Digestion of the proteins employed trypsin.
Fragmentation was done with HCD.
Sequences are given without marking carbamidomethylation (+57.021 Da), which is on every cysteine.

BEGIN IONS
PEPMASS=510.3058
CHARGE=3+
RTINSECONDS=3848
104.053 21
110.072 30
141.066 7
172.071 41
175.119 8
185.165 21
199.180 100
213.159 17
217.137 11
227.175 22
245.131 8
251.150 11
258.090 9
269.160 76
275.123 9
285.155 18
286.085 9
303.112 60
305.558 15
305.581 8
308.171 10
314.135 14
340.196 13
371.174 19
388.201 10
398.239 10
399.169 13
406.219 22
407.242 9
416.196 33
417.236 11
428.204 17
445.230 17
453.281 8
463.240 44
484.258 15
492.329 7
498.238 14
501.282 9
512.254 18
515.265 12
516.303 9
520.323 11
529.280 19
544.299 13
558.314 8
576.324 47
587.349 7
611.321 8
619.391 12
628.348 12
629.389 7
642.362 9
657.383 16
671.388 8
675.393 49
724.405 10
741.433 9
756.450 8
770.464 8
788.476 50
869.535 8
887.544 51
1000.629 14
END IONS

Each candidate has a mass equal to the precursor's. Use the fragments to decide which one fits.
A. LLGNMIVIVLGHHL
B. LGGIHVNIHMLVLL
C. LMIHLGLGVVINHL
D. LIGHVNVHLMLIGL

LLGNMIVIVLGHHL, choice A.

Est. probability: 0.99
Fragment matches: 269.160 (y2+) | 406.219 (y3+) | 463.240 (y4+) | 576.324 (y5+) | 675.393 (y6+) | 788.476 (y7+) | 887.544 (y8+) | 1000.629 (y9+) | 227.175 (b2+) | 398.239 (b4+) | 529.280 (b5+) | 642.362 (b6+) | 741.433 (b7+) | 251.150 (y2-H2O+) | 445.230 (y4-H2O+) | 512.254 (b5-NH3+) | 724.405 (b7-NH3+) | 199.180 (a2+) | 501.282 (a5+) | 172.071 (GN internal) | 185.165 (IV-CO internal) | 213.159 (IV internal) | 217.137 (MI-CO internal) | 245.131 (MI internal) | 275.123 (HH internal) | 285.155 (LGN internal) | 303.112 (GNM internal) | 308.171 (LGH internal) | 407.242 (VLGH internal) | 416.196 (LGNM internal) | 104.053 (immonium M) | 110.072 (immonium H)